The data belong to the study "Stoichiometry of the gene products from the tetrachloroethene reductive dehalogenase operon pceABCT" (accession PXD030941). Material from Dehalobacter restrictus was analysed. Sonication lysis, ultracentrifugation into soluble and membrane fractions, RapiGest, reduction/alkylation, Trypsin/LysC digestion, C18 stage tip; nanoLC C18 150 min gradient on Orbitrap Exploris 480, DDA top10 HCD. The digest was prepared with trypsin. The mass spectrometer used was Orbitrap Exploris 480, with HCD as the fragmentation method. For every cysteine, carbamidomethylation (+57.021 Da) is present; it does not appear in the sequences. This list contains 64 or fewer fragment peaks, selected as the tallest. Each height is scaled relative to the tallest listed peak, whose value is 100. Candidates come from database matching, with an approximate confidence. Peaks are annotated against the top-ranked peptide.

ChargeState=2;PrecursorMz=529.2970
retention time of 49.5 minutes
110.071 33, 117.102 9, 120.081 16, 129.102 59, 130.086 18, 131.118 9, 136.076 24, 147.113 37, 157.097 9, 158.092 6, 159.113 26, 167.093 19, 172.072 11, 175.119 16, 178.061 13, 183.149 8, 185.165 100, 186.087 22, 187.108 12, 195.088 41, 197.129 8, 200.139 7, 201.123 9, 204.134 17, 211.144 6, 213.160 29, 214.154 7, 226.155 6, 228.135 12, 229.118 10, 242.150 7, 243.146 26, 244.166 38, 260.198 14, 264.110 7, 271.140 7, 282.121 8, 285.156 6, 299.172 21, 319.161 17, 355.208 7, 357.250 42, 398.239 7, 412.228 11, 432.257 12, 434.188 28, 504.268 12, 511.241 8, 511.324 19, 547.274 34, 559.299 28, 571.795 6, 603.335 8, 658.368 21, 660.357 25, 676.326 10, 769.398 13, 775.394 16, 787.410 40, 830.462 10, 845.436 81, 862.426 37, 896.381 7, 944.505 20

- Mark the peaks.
  y1 +K at 147.11, y2 +G at 204.13, y3 +D at 319.16, y4 +D at 434.19, y5 +I at 547.27, y6 +I at 660.36, y8 +GQ at 845.44, y9 +V at 944.51, b2 +IV at 213.16, b4 +GQ at 398.24, b5 +I at 511.32, y1-H2O at 129.10, y1-NH3 at 130.09, y2-NH3 at 187.11, a2 at 185.17, internal-VGQ at 285.16, internal-GQI at 299.17

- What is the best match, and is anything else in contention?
  IVGQIIDDGK
ID confidence: 99%

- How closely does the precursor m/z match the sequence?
  The error is -2.0 ppm relative to the theoretical m/z of 529.2980.